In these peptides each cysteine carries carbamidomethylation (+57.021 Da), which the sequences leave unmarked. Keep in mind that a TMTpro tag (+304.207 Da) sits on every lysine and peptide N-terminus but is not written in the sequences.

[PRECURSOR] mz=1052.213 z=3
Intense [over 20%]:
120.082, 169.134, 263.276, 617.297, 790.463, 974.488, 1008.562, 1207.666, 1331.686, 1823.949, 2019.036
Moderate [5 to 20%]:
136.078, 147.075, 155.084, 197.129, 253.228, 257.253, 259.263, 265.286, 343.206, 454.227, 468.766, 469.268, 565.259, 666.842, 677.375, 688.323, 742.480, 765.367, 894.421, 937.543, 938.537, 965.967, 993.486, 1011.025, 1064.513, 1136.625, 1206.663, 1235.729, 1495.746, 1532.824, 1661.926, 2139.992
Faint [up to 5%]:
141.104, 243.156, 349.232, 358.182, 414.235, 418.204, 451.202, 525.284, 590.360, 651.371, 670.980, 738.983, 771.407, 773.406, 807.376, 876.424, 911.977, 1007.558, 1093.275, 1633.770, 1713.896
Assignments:
  565.259 y5
  765.367 y7 +TV
  894.421 y8 +E
  993.486 y9 +V
  1064.513 y10 +A
  1331.686 y13 +PGI
  876.424 y16^2+ +EQY
  974.488 y18^2+ +PV
  2019.036 y19 +A
  677.375 b4
  790.463 b5 +L
  937.543 b6 +F
  1008.562 b7 +A
  1136.625 b8 +Q
  1207.666 b9 +A
  1532.824 b12 +PVE
  1823.949 b14 +QY
  965.967 y18-NH3^2+
  169.134 int(PV-CO)
  197.129 int(PV)
  454.227 int(PVEQ)
  617.297 int(PVEQY)
  120.082 Imm-F
  136.078 Imm-Y
First choice: VSGELFAQAPVEQYPGIAVETVTDSSR
ID confidence: near certain
Alternatives: none in contention
PTMs: only the fixed ones | Chemical formula: C133[13C]7H221N33[15N]2O47 | Matched intensity: 67% | Cleavages seen: 14 of 26 | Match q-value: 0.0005 | Precursor neutral mass: 3153.617 Da | Residues the ladder does not order: V1-E4, P10-V11, Q13-Y14, P15-I17, T21-V22, T23-R27

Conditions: The sample derives from Cricetulus griseus. Sample conditions: run type: fraction series; strain: CHO-K1 GS; material: cells; extract: tryptic peptides, high pH reversed-phase fraction; fraction: fraction 2. The digest was prepared with trypsin. Analysis was carried out on timsTOF Pro.